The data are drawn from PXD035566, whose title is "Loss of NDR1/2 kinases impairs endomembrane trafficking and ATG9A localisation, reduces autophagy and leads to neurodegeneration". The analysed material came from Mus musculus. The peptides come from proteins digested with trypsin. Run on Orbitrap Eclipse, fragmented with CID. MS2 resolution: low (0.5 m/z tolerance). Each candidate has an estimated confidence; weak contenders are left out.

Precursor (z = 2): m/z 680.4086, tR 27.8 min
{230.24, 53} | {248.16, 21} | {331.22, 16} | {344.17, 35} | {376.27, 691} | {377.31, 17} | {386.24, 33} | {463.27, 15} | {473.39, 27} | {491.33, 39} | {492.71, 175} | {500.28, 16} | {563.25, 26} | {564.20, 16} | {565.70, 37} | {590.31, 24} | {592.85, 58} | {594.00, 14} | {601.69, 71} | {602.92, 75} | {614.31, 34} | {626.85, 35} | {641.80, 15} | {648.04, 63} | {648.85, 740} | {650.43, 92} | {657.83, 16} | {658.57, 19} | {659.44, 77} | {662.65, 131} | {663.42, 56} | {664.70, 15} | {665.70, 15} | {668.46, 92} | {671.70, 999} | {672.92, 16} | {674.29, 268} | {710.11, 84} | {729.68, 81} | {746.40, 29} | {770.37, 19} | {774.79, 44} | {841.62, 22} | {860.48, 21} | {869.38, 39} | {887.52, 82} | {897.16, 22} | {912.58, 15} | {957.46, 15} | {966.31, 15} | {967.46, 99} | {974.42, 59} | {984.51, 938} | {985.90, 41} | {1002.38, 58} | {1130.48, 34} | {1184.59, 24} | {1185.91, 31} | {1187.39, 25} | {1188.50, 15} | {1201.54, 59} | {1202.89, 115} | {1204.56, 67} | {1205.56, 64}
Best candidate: (tmt)-RNNGVVDK(tmt) (99%)
Elemental formula: C52[13C]8H104N16[15N]2O17; Calculated mass: 1358.8036 Da; Intensity explained: 52%; Bond coverage: 6 of 7; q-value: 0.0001; Species: Mus musculus; Order not shown by the fragments: G4-V5
Peak identities: 376.27 (y1), 377.31 (y1 isotope), 386.24 (b1), 473.39 (y2-H2O), 491.33 (y2), 492.71 (b7++), 590.31 (y3), 614.31 (b3), 671.70 (prec-H2O++), 746.40 (y5), 860.48 (y6), 869.38 (b6), 967.46 (b7-NH3), 974.42 (y7), 984.51 (b7)